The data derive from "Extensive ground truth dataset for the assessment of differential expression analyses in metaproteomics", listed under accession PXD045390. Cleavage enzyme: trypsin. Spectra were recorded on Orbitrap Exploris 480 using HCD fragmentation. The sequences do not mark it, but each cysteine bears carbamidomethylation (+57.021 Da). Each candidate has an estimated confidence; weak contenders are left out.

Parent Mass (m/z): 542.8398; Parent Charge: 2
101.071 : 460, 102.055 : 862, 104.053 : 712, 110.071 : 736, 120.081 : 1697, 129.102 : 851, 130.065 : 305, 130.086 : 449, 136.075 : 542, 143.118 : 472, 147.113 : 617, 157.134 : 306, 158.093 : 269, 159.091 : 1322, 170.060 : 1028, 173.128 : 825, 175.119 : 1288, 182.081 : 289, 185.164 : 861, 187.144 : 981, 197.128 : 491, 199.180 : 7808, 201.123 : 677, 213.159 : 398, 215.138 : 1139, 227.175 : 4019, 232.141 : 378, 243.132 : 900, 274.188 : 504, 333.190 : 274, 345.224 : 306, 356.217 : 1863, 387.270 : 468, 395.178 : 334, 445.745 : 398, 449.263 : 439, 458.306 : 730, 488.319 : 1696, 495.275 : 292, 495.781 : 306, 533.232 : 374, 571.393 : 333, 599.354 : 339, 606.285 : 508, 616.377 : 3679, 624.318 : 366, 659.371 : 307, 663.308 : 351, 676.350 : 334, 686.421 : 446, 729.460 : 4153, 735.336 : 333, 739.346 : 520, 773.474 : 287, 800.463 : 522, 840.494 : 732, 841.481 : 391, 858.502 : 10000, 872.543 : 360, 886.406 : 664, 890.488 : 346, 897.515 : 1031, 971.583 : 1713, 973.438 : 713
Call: LLEIQTLVR 50%; LIEIQTLVR 50%
These differ only by I and L, which have the same mass.
Fragment ions (first sequence): 858.502 y7 | 199.180 a2 | 729.460 y6 | 227.175 b2 | 616.377 y5 | 356.217 b3 | 971.583 y8 | 488.319 y4 | 175.119 y1 | 215.138 internal TL | 187.144 internal TL-CO | 243.132 internal LE | 102.055 imm(E) | 185.164 internal LV-CO | 840.494 y7-H2O | 274.188 y2 | 197.128 internal TL-H2O | 387.270 y3 | 101.071 imm(Q) | 213.159 internal LV | 841.481 y7-NH3 | 599.354 y5-NH3 | 158.093 y1-NH3
Further peaks fit a co-eluting peptide: WPNDILIGR/2 at m/z 542.30, with 232.141 y2 | 345.224 y3 | 458.306 y4 | 571.393 y5 | 686.421 y6 | 800.463 y7 | 897.515 y8